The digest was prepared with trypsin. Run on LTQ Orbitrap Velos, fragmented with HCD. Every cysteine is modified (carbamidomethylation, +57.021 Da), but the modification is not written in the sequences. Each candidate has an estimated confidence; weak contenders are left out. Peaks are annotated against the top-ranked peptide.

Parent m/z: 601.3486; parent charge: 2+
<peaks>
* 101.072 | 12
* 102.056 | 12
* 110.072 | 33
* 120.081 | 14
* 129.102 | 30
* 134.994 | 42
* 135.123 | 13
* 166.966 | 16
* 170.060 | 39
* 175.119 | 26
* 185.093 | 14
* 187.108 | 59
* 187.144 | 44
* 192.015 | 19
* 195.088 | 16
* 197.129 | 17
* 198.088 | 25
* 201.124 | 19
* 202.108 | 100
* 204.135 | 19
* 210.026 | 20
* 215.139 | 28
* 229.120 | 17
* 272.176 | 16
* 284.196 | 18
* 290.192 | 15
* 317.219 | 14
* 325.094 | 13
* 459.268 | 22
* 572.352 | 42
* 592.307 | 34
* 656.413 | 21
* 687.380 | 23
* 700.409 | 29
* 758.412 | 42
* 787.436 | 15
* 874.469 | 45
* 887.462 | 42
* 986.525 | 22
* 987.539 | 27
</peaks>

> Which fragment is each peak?
E immonium at 102.06 | H immonium at 110.07 | y1-H2O at 135.12 | a2 at 187.14 | b2-H2O at 197.13 | b2 at 215.14 | y2 at 290.19 | y6 at 700.41 | y7 at 787.44 | y8 at 874.47 | y9 at 987.54

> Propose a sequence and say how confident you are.
LTISSPLEAHK(+6.02)
ID confidence: near certain, 99%

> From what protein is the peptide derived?
Splicing factor 3B subunit 3 (Sf3b3, Q921M3), residues 152 to 162.

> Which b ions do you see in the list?
b2.

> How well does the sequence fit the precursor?
The calculated m/z comes out at 601.3478, for an error of +1.4 ppm.

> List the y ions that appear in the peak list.
y2, y6, y7, y8 and y9.